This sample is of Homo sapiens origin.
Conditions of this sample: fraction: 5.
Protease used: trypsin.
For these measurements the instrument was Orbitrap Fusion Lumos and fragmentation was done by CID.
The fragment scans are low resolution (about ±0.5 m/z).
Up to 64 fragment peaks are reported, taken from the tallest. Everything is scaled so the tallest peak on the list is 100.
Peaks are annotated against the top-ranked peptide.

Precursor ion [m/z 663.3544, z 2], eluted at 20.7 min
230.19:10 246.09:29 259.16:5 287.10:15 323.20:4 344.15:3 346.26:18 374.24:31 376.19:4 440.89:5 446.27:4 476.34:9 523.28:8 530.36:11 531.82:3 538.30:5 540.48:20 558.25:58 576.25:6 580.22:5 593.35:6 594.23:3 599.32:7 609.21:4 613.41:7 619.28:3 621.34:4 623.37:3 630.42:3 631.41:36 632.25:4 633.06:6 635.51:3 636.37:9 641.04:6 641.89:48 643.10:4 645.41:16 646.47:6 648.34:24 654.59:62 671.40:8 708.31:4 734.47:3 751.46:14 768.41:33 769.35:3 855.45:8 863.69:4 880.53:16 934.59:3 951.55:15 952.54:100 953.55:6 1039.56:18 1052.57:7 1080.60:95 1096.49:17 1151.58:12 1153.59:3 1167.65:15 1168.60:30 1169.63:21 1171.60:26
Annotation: {"246.09": "y2", "259.16": "a1", "287.10": "b1", "346.26": "a2", "374.24": "b2", "446.27": "y4", "530.36": "a4", "558.25": "b4", "654.59": "precursor-H2O^2+", "671.40": "y6", "734.47": "b6-H2O", "751.46": "y7-NH3", "768.41": "y7", "769.35": "y7 M+1", "855.45": "y8", "880.53": "b7", "951.55": "b8", "952.54": "y9", "953.55": "y9 M+1", "1039.56": "y10", "1052.57": "a9", "1080.60": "b9", "1151.58": "b10"}
Shortlist: {"(+229.16)-GSPSPPQAEAR": "secure"}
Elemental formula: C53[13C]4H93N16[15N]O19 | Theoretical neutral mass: 1324.6938 Da | Precursor mass error: +0.3 ppm | Matched intensity: 58% | Bonds covered: 9 of 10 | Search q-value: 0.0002 | Taxon: Homo sapiens | Residues the ladder does not order: P6-Q7